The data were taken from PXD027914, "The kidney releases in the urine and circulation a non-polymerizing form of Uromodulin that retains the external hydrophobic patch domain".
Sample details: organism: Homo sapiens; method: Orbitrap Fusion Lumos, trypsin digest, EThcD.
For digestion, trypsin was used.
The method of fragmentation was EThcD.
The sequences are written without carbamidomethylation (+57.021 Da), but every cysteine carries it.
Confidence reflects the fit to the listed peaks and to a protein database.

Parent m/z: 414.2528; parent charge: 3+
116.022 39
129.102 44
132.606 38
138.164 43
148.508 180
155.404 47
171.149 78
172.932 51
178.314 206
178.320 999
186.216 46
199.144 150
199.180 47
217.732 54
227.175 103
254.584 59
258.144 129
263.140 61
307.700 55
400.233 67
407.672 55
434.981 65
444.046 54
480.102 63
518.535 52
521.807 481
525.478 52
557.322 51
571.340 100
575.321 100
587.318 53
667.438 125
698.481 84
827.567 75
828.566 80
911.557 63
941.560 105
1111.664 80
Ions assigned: 129.102 [y1-H2O], 171.149 [a2], 199.144 [b2], 521.807 [y9²⁺], 571.340 [y10²⁺], 575.321 [c5], 667.438 [z6], 911.557 [z8], 941.560 [c8], 1111.664 [c10]
Suggested sequence: VVDLMRPLLGK 0.99
Precursor error: -0.6 ppm | Backbone bonds with an ion: 6 of 10 | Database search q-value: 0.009 | Stretches of unproven order: L4-M5, R6-L8, L9-G10